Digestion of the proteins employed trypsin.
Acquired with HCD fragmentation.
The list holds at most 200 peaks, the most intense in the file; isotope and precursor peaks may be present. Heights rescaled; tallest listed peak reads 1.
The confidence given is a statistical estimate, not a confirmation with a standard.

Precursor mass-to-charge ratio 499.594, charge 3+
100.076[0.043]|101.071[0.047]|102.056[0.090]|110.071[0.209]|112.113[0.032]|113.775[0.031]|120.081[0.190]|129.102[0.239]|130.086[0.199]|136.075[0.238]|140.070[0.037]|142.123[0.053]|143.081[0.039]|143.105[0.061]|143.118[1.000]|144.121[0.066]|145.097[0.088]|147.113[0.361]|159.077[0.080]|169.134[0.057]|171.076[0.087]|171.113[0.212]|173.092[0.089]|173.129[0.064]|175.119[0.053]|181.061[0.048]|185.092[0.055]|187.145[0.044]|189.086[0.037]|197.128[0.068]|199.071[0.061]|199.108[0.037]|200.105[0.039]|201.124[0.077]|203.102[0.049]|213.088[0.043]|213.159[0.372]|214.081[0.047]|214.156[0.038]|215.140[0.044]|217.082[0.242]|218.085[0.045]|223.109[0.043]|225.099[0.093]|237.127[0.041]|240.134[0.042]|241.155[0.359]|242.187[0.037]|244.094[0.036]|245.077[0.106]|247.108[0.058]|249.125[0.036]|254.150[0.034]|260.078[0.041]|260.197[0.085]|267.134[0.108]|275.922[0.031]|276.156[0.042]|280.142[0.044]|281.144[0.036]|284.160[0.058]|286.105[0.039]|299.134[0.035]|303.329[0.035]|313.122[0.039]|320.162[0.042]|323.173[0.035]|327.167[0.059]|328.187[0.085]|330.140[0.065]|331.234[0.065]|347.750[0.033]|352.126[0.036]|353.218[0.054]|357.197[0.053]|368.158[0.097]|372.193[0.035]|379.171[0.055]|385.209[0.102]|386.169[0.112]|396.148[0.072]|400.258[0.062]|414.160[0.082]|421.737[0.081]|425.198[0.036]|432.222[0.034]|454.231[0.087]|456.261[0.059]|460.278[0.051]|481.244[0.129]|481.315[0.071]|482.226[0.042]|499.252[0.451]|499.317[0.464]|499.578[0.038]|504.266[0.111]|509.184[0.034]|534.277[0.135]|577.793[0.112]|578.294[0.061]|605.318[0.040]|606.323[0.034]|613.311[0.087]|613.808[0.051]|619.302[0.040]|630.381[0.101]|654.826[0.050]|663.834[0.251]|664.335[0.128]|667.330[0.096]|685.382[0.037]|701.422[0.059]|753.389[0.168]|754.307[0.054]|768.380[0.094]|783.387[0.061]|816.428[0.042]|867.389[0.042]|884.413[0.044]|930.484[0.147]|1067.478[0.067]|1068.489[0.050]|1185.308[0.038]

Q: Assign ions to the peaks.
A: 147.113 -> y1 | 260.197 -> y2 | 331.234 -> y3 | 460.278 -> y4 | 630.381 -> y6 | 701.422 -> y7 | 930.484 -> y9 | 534.277 -> y10²⁺ | 577.793 -> y11²⁺ | 613.311 -> y12²⁺ | 663.834 -> y13²⁺ | 171.113 -> b2 | 867.389 -> b9 | 129.102 -> y1-H2O | 130.086 -> y1-NH3 | 242.187 -> y2-H2O | 654.826 -> y13-H2O²⁺ | 254.150 -> b3-H2O | 425.198 -> b9-H2O²⁺ | 667.330 -> b14-NH3²⁺ | 143.118 -> a2 | 244.094 -> int DAG | 102.056 -> imm E | 110.071 -> imm H | 144.121 -> a2 M+1 | 578.294 -> y11²⁺ M+1 | 613.808 -> y12²⁺ M+1 | 664.335 -> y13²⁺ M+1

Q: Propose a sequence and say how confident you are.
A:
1. GITASHNDAGIEAIK 0.99

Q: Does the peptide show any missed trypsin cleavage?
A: Zero missed sites.

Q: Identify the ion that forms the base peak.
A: The identity of the m/z 143.118 peak is a2: the first 2 residues (GI), charge 1+, minus CO.